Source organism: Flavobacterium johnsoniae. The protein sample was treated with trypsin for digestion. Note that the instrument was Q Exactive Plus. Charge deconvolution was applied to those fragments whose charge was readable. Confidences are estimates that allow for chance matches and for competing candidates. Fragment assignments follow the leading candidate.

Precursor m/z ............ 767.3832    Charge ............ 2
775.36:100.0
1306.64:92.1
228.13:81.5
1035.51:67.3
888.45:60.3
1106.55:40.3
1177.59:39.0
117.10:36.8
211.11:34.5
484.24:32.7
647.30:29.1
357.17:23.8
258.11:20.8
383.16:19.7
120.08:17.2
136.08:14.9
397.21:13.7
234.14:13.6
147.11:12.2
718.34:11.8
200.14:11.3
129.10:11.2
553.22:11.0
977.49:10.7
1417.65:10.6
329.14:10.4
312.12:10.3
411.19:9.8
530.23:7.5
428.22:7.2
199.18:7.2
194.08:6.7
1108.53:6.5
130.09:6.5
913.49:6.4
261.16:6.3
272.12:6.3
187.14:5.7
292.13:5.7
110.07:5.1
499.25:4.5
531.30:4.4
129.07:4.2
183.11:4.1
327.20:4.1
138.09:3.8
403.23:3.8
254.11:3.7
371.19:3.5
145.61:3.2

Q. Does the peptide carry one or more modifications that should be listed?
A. No modification to report.

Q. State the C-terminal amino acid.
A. Lysine [K].

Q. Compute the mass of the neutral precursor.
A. 1532.752 Da, from (m/z − 1.00728) × 2.

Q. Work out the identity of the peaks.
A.
120.08	Imm-F
129.07	int GA
129.10	y1-H2O
130.09	y1-NH3
136.08	Imm-Y
147.11	y1
200.14	a2
211.11	b2-NH3
228.13	b2
234.14	y2
254.11	int EAA-H2O
258.11	int QE
261.16	int FL
272.12	int EAA
292.13	int GAY
329.14	int QEA
357.17	b3
397.21	y3
403.23	int AAFL
411.19	b4-NH3
428.22	b4
484.24	y4
499.25	b5
647.30	y5
718.34	y6
775.36	y7
888.45	y8
1035.51	y9
1106.55	y10
1177.59	y11
1306.64	y12
1417.65	y13-NH3

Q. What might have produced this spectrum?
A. VQEAAFLGAYSYSK (prob. 99%)

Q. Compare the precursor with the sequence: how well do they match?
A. m/z (calc) = 767.3828; error = +0.5 ppm.